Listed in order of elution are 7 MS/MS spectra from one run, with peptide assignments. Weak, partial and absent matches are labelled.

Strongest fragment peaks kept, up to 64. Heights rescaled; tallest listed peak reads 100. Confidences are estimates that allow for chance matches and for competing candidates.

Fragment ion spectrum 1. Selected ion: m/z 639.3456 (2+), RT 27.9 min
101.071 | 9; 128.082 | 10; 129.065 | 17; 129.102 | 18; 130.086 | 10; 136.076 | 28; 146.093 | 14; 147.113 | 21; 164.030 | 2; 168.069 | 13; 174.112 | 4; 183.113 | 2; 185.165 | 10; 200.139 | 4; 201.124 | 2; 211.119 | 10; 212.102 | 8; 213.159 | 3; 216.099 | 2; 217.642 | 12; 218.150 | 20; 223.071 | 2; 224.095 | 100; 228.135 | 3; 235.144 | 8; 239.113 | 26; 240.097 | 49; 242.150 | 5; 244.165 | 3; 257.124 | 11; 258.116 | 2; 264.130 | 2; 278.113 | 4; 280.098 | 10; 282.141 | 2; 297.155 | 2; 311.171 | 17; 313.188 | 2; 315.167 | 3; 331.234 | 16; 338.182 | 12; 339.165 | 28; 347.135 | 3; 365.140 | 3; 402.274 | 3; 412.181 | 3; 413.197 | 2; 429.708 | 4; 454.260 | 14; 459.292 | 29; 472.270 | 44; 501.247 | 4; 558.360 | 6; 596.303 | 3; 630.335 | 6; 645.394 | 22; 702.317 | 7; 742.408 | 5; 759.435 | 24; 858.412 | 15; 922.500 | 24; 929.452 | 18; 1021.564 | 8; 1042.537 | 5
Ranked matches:
#1 QQVYNSVGALAK [secure]
Elemental formula: C56H92N16O18 | Explained intensity: 60% | Cleavages seen: 10 of 11 | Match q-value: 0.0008
Peaks accounted for:
m/z 147.113: y1
m/z 218.150: y2
m/z 331.234: y3
m/z 402.274: y4
m/z 459.292: y5
m/z 558.360: y6
m/z 645.394: y7
m/z 759.435: y8
m/z 922.500: y9
m/z 1021.564: y10
m/z 257.124: b2
m/z 129.102: y1-H2O
m/z 130.086: y1-NH3
m/z 200.139: y2-H2O
m/z 201.124: y2-NH3
m/z 742.408: y8-NH3
m/z 239.113: b2-H2O
m/z 240.097: b2-NH3
m/z 338.182: b3-H2O
m/z 339.165: b3-NH3
m/z 501.247: b4-H2O
m/z 702.317: b6-H2O
m/z 858.412: b8-H2O
m/z 929.452: b9-H2O
m/z 1042.537: b10-H2O
m/z 101.071: a1
m/z 630.335: parent-H2O++
m/z 129.065: int GA
m/z 228.135: int QV
m/z 242.150: int GAL
m/z 278.113: int YN
m/z 313.188: int GALA
m/z 315.167: int SVGA
m/z 136.076: Y immonium

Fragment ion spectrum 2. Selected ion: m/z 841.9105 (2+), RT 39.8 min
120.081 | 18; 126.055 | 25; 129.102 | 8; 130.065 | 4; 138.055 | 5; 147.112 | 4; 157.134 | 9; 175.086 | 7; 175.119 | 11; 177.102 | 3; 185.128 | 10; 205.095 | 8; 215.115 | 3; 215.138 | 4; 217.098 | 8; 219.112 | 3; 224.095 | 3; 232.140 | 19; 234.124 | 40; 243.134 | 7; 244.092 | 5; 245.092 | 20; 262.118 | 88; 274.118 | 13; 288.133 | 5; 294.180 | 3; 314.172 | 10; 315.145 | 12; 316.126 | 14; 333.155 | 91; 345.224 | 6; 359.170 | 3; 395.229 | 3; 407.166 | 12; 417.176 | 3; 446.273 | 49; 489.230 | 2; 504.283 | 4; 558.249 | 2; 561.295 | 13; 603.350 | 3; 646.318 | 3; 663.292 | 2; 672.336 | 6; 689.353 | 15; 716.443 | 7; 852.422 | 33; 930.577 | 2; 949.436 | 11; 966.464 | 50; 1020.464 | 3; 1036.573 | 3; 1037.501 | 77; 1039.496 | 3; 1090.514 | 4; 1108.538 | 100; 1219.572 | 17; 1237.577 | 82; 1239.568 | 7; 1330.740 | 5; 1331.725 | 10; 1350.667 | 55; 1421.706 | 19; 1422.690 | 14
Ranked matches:
#1 NFALEAANYQDTIGR [secure]
Elemental formula: C73H111N21O25 | Explained intensity: 83% | Cleavages seen: 13 of 14 | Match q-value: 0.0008 | Organism: Mus musculus
Peaks accounted for:
m/z 175.119: y1
m/z 232.140: y2
m/z 345.224: y3
m/z 446.273: y4
m/z 561.295: y5
m/z 689.353: y6
m/z 852.422: y7
m/z 966.464: y8
m/z 1037.501: y9
m/z 1108.538: y10
m/z 1237.577: y11
m/z 1350.667: y12
m/z 1421.706: y13
m/z 262.118: b2
m/z 333.155: b3
m/z 646.318: b6
m/z 215.115: y2-NH3
m/z 672.336: y6-NH3
m/z 949.436: y8-NH3
m/z 1020.464: y9-NH3
m/z 1219.572: y11-H2O
m/z 245.092: b2-NH3
m/z 315.145: b3-H2O
m/z 316.126: b3-NH3
m/z 234.124: a2
m/z 157.134: int AL-CO
m/z 185.128: int AL
m/z 215.138: int TI
m/z 219.112: int FA
m/z 243.134: int LE
m/z 244.092: int QD
m/z 314.172: int ALE
m/z 120.081: F immonium

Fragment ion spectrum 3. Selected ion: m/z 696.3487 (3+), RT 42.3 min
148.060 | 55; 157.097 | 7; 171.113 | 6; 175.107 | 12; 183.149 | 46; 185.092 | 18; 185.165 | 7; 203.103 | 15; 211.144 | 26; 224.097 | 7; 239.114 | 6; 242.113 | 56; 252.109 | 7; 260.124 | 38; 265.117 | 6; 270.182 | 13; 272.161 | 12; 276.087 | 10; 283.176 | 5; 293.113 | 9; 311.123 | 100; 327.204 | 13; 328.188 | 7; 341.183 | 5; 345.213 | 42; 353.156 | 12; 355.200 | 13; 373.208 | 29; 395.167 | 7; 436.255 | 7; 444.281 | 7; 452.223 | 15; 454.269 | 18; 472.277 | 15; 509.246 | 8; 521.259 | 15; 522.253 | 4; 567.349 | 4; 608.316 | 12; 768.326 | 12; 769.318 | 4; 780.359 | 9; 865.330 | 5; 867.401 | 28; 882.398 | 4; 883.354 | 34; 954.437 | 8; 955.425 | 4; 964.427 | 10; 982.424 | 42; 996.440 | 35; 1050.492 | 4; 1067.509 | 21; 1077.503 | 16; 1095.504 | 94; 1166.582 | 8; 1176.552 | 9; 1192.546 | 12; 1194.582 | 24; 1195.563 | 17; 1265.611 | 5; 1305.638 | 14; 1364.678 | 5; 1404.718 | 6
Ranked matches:
#1 TTGIVLDSGDGVTHNVPIYE [probable]
Elemental formula: C91H143N23O33 | Explained intensity: 45% | Cleavages seen: 7 of 19 | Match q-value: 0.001
Peaks accounted for:
m/z 148.060: y1
m/z 311.123: y2
m/z 521.259: y4
m/z 203.103: b2
m/z 260.124: b3
m/z 373.208: b4
m/z 472.277: b5
m/z 293.113: y2-H2O
m/z 185.092: b2-H2O
m/z 242.113: b3-H2O
m/z 355.200: b4-H2O
m/z 454.269: b5-H2O
m/z 567.349: b6-H2O
m/z 175.107: a2
m/z 345.213: a4
m/z 444.281: a5
m/z 270.182: int GIV
m/z 272.161: int TGI
m/z 328.188: int VLD
m/z 353.156: int THN
m/z 452.223: int VTHN

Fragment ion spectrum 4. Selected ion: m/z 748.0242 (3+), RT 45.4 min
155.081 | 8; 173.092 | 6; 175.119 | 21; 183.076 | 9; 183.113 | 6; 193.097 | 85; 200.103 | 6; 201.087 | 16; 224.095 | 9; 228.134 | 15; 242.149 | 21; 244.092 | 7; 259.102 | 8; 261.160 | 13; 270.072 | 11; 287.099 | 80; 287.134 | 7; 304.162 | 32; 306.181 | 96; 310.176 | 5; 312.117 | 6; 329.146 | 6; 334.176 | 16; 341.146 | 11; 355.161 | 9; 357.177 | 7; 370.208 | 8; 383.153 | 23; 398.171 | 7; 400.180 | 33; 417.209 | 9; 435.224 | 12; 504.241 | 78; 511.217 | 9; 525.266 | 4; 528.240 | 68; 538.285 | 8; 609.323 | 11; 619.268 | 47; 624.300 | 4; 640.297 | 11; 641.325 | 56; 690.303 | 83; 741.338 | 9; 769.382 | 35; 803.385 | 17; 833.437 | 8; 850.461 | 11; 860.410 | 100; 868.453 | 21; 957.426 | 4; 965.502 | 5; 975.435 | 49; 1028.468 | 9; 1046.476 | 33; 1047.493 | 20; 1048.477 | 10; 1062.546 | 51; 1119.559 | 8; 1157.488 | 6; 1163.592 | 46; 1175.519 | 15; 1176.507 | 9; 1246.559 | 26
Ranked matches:
#1 [Carbamidomethyl]-NDLQLQVQAEADGLADAEER [favoured]
#2 ND[Carbamidomethyl]LQLQVQAEADGLADAEER [outside chance]
Peaks accounted for for the leading candidate:
m/z 175.119: y1
m/z 304.162: y2
m/z 504.241: y4
m/z 619.268: y5
m/z 690.303: y6
m/z 803.385: y7
m/z 860.410: y8
m/z 975.435: y9
m/z 1046.476: y10
m/z 1175.519: y11
m/z 1246.559: y12
m/z 287.099: b2
m/z 400.180: b3
m/z 528.240: b4
m/z 641.325: b5
m/z 769.382: b6
m/z 868.453: b7
m/z 287.134: y2-NH3
m/z 957.426: y9-H2O
m/z 1028.468: y10-H2O
m/z 270.072: b2-NH3
m/z 383.153: b3-NH3
m/z 511.217: b4-NH3
m/z 624.300: b5-NH3
m/z 259.102: a2
m/z 173.092: int AE-CO
m/z 183.076: int AE-H2O
m/z 200.103: int QA
m/z 201.087: int AE
m/z 228.134: int QV
m/z 242.149: int LQ
m/z 244.092: int ADG
m/z 329.146: int QAE
m/z 357.177: int DLQ
m/z 370.208: int QLQ

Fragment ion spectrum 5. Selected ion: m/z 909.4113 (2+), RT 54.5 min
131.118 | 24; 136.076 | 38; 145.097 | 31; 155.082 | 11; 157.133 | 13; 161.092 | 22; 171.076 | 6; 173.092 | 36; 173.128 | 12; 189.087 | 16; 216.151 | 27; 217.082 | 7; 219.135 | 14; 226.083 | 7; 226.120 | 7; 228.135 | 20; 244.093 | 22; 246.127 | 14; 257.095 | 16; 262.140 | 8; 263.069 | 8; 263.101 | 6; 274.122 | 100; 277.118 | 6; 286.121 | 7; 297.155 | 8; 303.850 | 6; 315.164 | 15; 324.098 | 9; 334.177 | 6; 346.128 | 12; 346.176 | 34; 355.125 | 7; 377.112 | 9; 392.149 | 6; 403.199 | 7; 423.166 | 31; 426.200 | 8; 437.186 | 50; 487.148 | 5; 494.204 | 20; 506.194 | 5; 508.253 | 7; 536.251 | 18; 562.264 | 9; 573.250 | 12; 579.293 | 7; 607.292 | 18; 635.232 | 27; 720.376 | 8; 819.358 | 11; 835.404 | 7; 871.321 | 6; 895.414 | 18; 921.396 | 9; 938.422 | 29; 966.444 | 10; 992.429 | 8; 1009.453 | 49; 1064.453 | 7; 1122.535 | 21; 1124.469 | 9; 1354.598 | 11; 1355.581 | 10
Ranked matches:
#1 LC[Carbamidomethyl]YVALDFENEMATAA [secure]
Elemental formula: C79H120N18O27S2 | Explained intensity: 33% | Cleavages seen: 9 of 15 | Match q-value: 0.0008
Peaks accounted for:
m/z 161.092: y2
m/z 262.140: y3
m/z 274.122: b2
m/z 437.186: b3
m/z 536.251: b4
m/z 607.292: b5
m/z 720.376: b6
m/z 835.404: b7
m/z 1354.598: b11
m/z 315.164: y4-H2O
m/z 246.127: a2
m/z 579.293: a5
m/z 334.177: int YVA
m/z 494.204: int C[Carbamidomethyl]YVA
m/z 136.076: Y immonium

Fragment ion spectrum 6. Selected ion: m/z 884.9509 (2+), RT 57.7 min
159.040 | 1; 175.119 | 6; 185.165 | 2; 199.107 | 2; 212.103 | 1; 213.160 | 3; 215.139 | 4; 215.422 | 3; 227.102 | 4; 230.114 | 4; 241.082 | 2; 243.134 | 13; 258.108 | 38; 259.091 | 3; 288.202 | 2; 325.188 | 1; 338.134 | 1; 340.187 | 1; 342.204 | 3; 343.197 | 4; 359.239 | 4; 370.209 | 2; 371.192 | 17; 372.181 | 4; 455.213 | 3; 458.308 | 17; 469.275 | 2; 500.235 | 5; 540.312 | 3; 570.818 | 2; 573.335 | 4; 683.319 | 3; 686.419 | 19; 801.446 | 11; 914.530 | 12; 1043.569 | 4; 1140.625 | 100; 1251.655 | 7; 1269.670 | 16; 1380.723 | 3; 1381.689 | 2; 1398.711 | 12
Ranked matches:
#1 [Carbamyl]-DVLEEPEIDLDVALR [probable]
Elemental formula: C76H125N19O29 | Explained intensity: 94% | Cleavages seen: 14 of 14 | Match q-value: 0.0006 | Organism: Mus musculus
Peaks accounted for:
m/z 175.119: y1
m/z 288.202: y2
m/z 359.239: y3
m/z 458.308: y4
m/z 573.335: y5
m/z 686.419: y6
m/z 801.446: y7
m/z 914.530: y8
m/z 1043.569: y9
m/z 1140.625: y10
m/z 570.818: y10++
m/z 1269.670: y11
m/z 1398.711: y12
m/z 159.040: b1
m/z 258.108: b2
m/z 371.192: b3
m/z 500.235: b4
m/z 1251.655: y11-H2O
m/z 1381.689: y12-NH3
m/z 230.114: a2
m/z 343.197: a3
m/z 185.165: int VL-CO
m/z 199.107: int EP-CO
m/z 213.160: int VL
m/z 215.139: int LE-CO
m/z 227.102: int EP
m/z 241.082: int EE-H2O
m/z 243.134: int LE
m/z 259.091: int EE
m/z 340.187: int PEI
m/z 342.204: int VLE
m/z 455.213: int PEID

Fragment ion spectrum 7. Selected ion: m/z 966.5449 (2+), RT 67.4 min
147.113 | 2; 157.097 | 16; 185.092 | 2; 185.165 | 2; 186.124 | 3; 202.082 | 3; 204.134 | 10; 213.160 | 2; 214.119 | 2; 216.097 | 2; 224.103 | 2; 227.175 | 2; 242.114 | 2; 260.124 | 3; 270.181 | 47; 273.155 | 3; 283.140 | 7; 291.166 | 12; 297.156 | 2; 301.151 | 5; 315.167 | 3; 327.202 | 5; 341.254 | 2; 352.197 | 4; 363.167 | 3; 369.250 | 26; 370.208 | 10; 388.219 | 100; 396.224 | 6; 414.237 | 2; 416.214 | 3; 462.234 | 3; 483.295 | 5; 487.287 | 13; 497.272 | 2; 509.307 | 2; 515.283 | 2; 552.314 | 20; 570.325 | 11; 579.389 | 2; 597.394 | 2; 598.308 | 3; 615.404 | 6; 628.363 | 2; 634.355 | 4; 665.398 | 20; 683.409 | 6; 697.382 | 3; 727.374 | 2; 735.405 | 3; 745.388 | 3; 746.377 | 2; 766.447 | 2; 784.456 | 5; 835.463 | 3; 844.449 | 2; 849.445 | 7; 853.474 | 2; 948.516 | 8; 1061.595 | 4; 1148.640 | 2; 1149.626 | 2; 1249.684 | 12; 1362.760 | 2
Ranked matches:
#1 [Carbamyl]-ILVNSITSLVNTFVPSGK [probable]
Elemental formula: C87H146N22O27 | Explained intensity: 88% | Cleavages seen: 17 of 17 | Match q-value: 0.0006 | Organism: Mus musculus
Peaks accounted for:
m/z 147.113: y1
m/z 204.134: y2
m/z 291.166: y3
m/z 388.219: y4
m/z 487.287: y5
m/z 634.355: y6
m/z 735.405: y7
m/z 849.445: y8
m/z 948.516: y9
m/z 1061.595: y10
m/z 1148.640: y11
m/z 1249.684: y12
m/z 1362.760: y13
m/z 157.097: b1
m/z 270.181: b2
m/z 369.250: b3
m/z 483.295: b4
m/z 570.325: b5
m/z 683.409: b6
m/z 784.456: b7
m/z 186.124: y2-H2O
m/z 273.155: y3-H2O
m/z 370.208: y4-H2O
m/z 552.314: b5-H2O
m/z 665.398: b6-H2O
m/z 766.447: b7-H2O
m/z 853.474: b8-H2O
m/z 341.254: a3
m/z 185.092: int PS
m/z 185.165: int LV-CO
m/z 202.082: int NS
m/z 213.160: int LV
m/z 214.119: int VN
m/z 216.097: int NT
m/z 224.103: int PSG-H2O
m/z 242.114: int PSG
m/z 283.140: int VNS-H2O
m/z 297.156: int NSI-H2O
m/z 301.151: int VNS
m/z 315.167: int NSI
m/z 327.202: int LVN
m/z 363.167: int NTF
m/z 414.237: int LVNS
m/z 416.214: int NSIT
m/z 462.234: int VNTF

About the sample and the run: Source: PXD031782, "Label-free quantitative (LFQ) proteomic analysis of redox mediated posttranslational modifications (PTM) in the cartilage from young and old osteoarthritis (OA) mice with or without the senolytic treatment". Sample source (organism): Mus musculus. The sample: strain: C57BL/6; material: knee joint cartilage; health: osteoarthritis (anterior cruciate ligament transection). Protein cleavage by trypsin. The mass spectrometer used for acquisition was Q Exactive HF.